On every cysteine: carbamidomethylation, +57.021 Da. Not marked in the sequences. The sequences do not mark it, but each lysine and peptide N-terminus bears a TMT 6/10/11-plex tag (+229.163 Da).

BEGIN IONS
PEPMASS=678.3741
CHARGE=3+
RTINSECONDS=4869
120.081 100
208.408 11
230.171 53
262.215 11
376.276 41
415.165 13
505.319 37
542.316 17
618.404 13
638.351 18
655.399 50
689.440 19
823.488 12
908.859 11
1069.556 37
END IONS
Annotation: [(376.28, "y1 +K"), (505.32, "y2 +E"), (618.40, "y3 +L"), (689.44, "y4 +A"), (542.32, "b4"), (655.40, "b5 +L"), (823.49, "b7 +PA"), (1069.56, "b9 +MD"), (415.17, "int PAMD"), (120.08, "immonium F"), (230.17, "cleaved tag")]
Likeliest peptide: PGASLPAMDFQALEK 0.99
Mods: only the fixed ones | Formula: C86[13C]8H151N19[15N]2O26S | Calculated monoisotopic mass: 2032.1069 Da | Precursor error: -3.2 ppm | Backbone bonds with an ion: 8 of 14 | Source protein: Pyruvate carboxylase (pcxa, A0A0R4IFJ4) | Protein's organism: Danio rerio | Observed mass: 2032.100 Da | Order not fixed by the main ion series: P1-S4, P6-A7, M8-D9, F10-Q11

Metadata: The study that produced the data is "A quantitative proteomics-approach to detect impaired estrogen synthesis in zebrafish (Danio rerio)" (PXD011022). Sample origin: Danio rerio. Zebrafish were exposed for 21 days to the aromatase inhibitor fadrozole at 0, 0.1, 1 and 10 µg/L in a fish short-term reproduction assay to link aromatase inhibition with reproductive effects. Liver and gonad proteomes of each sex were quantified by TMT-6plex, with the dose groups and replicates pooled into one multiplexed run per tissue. Sample conditions: material: testis; time: 21 days exposure. Peptides were produced with trypsin as the protease. The data come from Q Exactive.